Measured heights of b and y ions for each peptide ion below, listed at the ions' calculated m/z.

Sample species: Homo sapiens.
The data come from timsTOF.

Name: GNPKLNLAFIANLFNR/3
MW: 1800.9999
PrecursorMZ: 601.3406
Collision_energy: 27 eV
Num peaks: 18
369.22 573 b7^2
404.74 999 b8^2
436.23 369 y3
478.27 656 b9^2
510.30 317 b5
534.81 565 b10^2
549.31 525 y4
624.35 408 b6
663.36 300 y5
683.90 491 b13^2
734.39 482 y6
737.43 226 b7
767.45 213 y13^2
808.47 295 b8
847.48 126 y7
955.54 252 b9
994.55 326 y8
1068.62 178 b10

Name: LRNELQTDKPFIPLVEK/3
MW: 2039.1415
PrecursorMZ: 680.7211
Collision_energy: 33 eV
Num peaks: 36
270.19 183 b2
276.16 209 y2
375.22 132 y3
377.71 413 b6^2
384.24 239 b3
428.24 209 b7^2
471.79 880 y8^2
485.75 252 b8^2
488.31 305 y4
513.28 201 b4
535.83 421 y9^2
549.80 244 b9^2
585.36 816 y5
593.35 305 y10^2
598.33 265 b10^2
626.36 554 b5
643.87 318 y11^2
671.86 421 b11^2
698.44 437 y6
707.90 379 y12^2
728.40 652 b12^2
754.42 474 b6
776.93 289 b13^2
833.47 93 b14^2
845.51 398 y7
855.47 639 b7
883.00 835 b15^2
885.99 254 y15^2
942.57 999 y8
947.53 411 b16^2
970.50 808 b8
1070.66 130 y9
1098.59 604 b9
1185.69 241 y10
1286.74 114 y11
1455.80 125 b12

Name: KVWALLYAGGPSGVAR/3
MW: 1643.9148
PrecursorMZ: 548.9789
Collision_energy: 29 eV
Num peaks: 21
293.67 215 y6^2
322.18 595 y7^2
402.25 355 y4
485.29 285 b4
489.28 689 y5
501.79 508 b9^2
580.82 446 y12^2
586.33 689 y6
598.37 780 b5
616.34 83 y13^2
643.35 165 y7
700.37 640 y8
700.39 165 b14^2
711.46 999 b6
771.41 405 y9
874.52 334 b7
934.47 285 y10
945.56 140 b8
1002.58 264 b9
1047.56 149 y11
1059.60 165 b10

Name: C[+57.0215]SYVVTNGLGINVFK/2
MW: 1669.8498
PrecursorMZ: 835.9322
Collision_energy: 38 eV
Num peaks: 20
248.07 438 b2
294.18 591 y2
411.13 396 b3
507.29 325 y4
510.20 520 b4
609.27 278 b5
620.38 396 y5
677.40 443 y6
710.32 360 b6
790.48 556 y7
824.36 260 b7
847.50 461 y8
961.55 556 y9
994.47 254 b9
1051.49 284 b10
1062.59 999 y10
1161.66 845 y11
1260.73 556 y12
1278.61 207 b12
1423.79 313 y13

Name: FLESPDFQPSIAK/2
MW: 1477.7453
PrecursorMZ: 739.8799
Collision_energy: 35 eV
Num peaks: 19
218.15 483 y2
261.16 719 b2
390.20 988 b3
418.27 292 y4
477.23 634 b4
515.32 600 y5
643.38 314 y6
689.31 359 b6
790.45 219 y7
836.38 483 b7
905.47 247 y8
964.44 348 b8
1002.53 999 y9
1089.56 752 y10
1148.53 247 b10
1218.60 247 y11
1261.61 270 b11
1331.68 270 y12
1332.65 286 b12

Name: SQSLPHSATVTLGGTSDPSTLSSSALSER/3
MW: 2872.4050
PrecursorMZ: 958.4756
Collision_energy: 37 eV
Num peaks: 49
288.16 241 y5^2
303.13 367 b3
304.16 324 y2
391.19 238 y3
416.21 212 b4
455.22 205 b9^2
504.28 208 y4
504.76 374 b10^2
555.28 159 b11^2
575.31 228 y5
611.82 199 b12^2
617.82 999 y12^2
640.34 397 b13^2
662.35 139 y6
668.85 347 b14^2
675.33 318 y13^2
718.85 585 y14^2
719.37 291 b15^2
749.38 208 y7
762.89 122 b16^2
769.37 420 y15^2
820.40 539 b17^2
826.39 146 y17^2
836.41 268 y8
868.93 453 b18^2
882.93 146 y18^2
909.44 222 b9
912.44 222 b19^2
933.46 377 y19^2
949.49 185 y9
962.97 228 b20^2
1008.51 149 b10
1019.51 222 b21^2
1050.54 96 y10
1063.02 142 b22^2
1106.54 284 b23^2
1109.56 165 b11
1137.57 146 y11
1150.06 175 b24^2
1185.57 377 b25^2
1222.64 142 b12
1234.63 331 y12
1242.12 291 b26^2
1279.66 109 b13
1349.65 165 y13
1350.15 222 b28^2
1437.73 179 b15
1524.77 248 b16
1651.78 132 y17

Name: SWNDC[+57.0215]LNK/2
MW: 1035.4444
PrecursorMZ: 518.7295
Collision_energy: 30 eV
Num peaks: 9
261.16 60 y2
274.12 72 b2
374.24 53 y3
388.16 57 b3
503.19 80 b4
534.27 37 y4
649.30 158 y5
763.34 999 y6
949.42 43 y7

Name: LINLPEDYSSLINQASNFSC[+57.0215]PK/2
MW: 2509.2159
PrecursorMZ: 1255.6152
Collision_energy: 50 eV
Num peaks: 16
244.17 418 y2
341.22 509 b3
404.20 790 y3
454.30 908 b4
491.23 438 y4
752.34 405 y6
795.42 588 b7
839.37 575 y7
958.49 999 b8
1038.47 307 y9
1045.52 790 b9
1132.55 392 b10
1152.51 274 y10
1245.64 274 b11
1358.72 281 b12
1465.71 255 y13

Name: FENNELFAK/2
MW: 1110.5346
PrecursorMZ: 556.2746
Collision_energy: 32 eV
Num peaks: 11
218.15 594 y2
277.12 999 b2
365.22 979 y3
391.16 626 b3
478.30 745 y4
505.20 356 b4
607.34 352 y5
721.39 119 y6
747.33 156 b6
835.43 287 y7
964.47 364 y8

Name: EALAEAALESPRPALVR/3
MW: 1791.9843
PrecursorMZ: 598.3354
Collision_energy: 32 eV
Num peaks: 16
314.17 234 b3
404.76 432 y7^2
448.28 405 y8^2
512.80 416 y9^2
514.25 140 b5
555.36 157 y5
569.34 476 y10^2
604.86 124 y11^2
640.38 999 y12^2
656.33 157 b7
704.90 861 y13^2
740.42 573 y14^2
769.41 165 b8
796.96 578 y15^2
832.48 292 y16^2
895.55 154 y8

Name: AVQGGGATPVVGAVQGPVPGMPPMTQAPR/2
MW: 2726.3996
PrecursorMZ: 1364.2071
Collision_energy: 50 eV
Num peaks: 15
471.27 492 y4
541.27 883 b7
642.32 688 b8
800.41 282 y7
838.44 391 b10
897.46 999 y8
937.51 702 b11
1065.57 565 b13
1164.64 543 b14
1182.58 253 y11
1292.70 449 b15
1378.70 637 y13
1435.72 514 y14
1545.84 333 b18
1642.89 239 b19

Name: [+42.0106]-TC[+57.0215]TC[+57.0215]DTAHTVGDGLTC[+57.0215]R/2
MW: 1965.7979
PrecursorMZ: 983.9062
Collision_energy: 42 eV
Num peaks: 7
606.30 699 y5
852.29 999 b7
877.42 422 y8
1115.53 577 y10
1189.46 488 b10
1361.51 810 b12
1402.64 655 y13

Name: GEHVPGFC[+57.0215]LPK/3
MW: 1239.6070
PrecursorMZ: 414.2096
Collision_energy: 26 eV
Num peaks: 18
212.10 357 b4^2
244.17 817 y2
324.13 763 b3
332.68 477 y5^2
357.25 547 y3
361.19 278 y6^2
409.72 278 y7^2
423.20 999 b4
517.28 589 y4
520.25 162 b5
527.78 526 y9^2
577.27 676 b6
664.35 688 y5
721.37 746 y6
724.34 398 b7
818.42 319 y7
884.37 311 b8
997.46 240 b9